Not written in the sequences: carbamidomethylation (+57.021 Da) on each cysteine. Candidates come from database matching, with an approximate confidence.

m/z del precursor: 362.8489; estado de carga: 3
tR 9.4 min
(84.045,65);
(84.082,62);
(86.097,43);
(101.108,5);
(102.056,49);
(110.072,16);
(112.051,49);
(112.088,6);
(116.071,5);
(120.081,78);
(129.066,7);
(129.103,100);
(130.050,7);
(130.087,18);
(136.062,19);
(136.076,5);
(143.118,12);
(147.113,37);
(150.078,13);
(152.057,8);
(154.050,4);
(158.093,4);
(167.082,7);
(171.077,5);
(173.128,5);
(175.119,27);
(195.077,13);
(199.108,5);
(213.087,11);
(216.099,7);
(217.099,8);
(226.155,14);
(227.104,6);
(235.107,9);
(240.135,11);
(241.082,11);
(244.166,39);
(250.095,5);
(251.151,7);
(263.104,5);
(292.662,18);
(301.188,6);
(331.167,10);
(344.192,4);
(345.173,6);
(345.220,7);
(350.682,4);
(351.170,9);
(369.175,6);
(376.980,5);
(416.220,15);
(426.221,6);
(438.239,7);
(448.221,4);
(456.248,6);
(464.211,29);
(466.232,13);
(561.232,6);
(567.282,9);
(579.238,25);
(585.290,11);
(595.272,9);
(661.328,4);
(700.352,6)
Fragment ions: 129.103: y1-H2O, 84.045: immonium E-H2O, 84.082: immonium K-NH3, 102.056: a1, 244.166: y2, 147.113: y1, 130.087: y1-NH3, 226.155: y2-H2O, 466.232: b4-H2O, 585.290: y5-H2O, 241.082: b2-H2O, 595.272: b5-H2O, 369.175: b3-H2O, 700.352: y6, 456.248: y4-H2O, 101.108: immonium K, 350.682: y6²⁺
Ranked matches:
  EEKPEETPK [confident, 99%]
Elemental formula: C46H75N11O19
Theoretical neutral mass: 1085.5241 Da
Precursor mass error: +0.7 ppm
Cleavages seen: 3 of 8
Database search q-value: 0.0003
From protein: Telomere-associated protein RIF1 (RIF1, Q5UIP0)
Location: 1881-1889
Neutral mass: 1085.525 Da

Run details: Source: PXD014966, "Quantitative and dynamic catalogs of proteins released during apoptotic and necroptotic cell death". The biological source of the sample is Homo sapiens. Experimental condition: treatment: vehicle (DMSO); time: 7 h; method: label-free. Protease used: trypsin. Acquired with HCD fragmentation.